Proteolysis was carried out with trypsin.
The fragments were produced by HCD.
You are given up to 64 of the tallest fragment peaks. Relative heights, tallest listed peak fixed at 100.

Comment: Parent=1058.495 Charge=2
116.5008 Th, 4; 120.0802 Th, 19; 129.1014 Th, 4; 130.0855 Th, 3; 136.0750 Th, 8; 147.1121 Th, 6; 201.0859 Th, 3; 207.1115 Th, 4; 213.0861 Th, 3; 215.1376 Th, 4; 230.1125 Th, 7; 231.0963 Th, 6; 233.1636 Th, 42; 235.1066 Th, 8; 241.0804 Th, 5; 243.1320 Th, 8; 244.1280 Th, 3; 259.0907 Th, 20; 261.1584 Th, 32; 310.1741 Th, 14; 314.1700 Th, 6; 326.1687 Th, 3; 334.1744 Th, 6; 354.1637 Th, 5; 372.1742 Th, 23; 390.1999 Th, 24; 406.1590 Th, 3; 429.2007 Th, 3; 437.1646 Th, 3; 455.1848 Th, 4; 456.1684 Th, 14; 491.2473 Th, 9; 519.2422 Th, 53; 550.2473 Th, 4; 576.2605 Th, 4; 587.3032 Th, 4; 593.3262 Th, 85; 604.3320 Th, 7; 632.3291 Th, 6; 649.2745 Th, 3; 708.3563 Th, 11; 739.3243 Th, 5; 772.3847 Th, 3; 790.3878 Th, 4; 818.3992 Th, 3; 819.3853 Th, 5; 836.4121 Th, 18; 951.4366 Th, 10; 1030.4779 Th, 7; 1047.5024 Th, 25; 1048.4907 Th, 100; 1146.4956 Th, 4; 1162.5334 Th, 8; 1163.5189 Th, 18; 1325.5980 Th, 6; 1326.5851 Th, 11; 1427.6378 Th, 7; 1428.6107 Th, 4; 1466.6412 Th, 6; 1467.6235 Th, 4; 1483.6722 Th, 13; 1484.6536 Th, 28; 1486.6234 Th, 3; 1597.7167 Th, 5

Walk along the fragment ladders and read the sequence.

The precursor at m/z 1058.495, charge 2+, has a neutral mass of 2114.975 Da.

The y ions, taken from the C-terminus, build up from water plus a proton (19.018):
y1 147.1121: +128.0943 = K
y2 310.1741: +163.0620 = Y
y(n) 593.3262: +283.1521 = an open gap
y(n) 708.3563: +115.0301 = D
y(n) 836.4121: +128.0558 = Q
y(n) 951.4366: +115.0245 = possibly D
y(n) 1048.4907: +97.0541 = P
y(n) 1163.5189: +115.0282 = D
y(n) 1326.5851: +163.0662 = Y
y(n) 1427.6378: +101.0527 = T
y(n) 1484.6536: +57.0158 = G
Interval from the last y ion to the full peptide (MH+): 631.33 = an open gap

Stepping through the b ions from the N-terminus, beginning from a proton (1.007):
b2 261.1584: +260.1511 = maybe F + L/I; order not shown
b3 390.1999: +129.0415 = E
b4 519.2422: +129.0423 = E
b5 632.3291: +113.0869 = L/I
b7 790.3878: +158.0587 = maybe A + S, or G + T; order not shown

Reading, N- to C-terminus: <260.1511>EELGTYDP<115.0245>QD<283.1521>YK (unresolved stretches are given as masses). I and L are not distinguished.

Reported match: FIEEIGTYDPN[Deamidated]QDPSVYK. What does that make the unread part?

FI weighs 260.152, for the gap of 260.1511.
N[Deamidated] weighs 115.027, for the gap of 115.0245.
PSV weighs 283.153, for the gap of 283.1521.
Calculated mass 2114.968 Da; observed 2114.975 Da.

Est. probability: 0.99
Marked peaks:
F immonium	120.0802
y1-H2O	129.1014
y1-NH3	130.0855
Y immonium	136.0750
y1	147.1121
int. DP	213.0861
int. IE-CO	215.1376
int. EE-CO	231.0963
a2	233.1636
int. EE-H2O	241.0804
int. IE	243.1320
int. EE	259.0907
b2	261.1584
y2	310.1741
int. IEE-H2O	354.1637
int. IEE	372.1742
b3	390.1999
int. GTYD	437.1646
int. DPN[Deamidated]Q	456.1684
a4	491.2473
b4	519.2422
y5	593.3262
a5	604.3320
b5	632.3291
y6	708.3563
b7-H2O	772.3847
b7	790.3878
y7-H2O	818.3992
y7-NH3	819.3853
y7	836.4121
y8	951.4366
y9-H2O	1030.4779
y9	1048.4907
y10-NH3	1146.4956
y10	1163.5189
y11	1326.5851
y12	1427.6378
y13-H2O	1466.6412
y13-NH3	1467.6235
y13	1484.6536
y14	1597.7167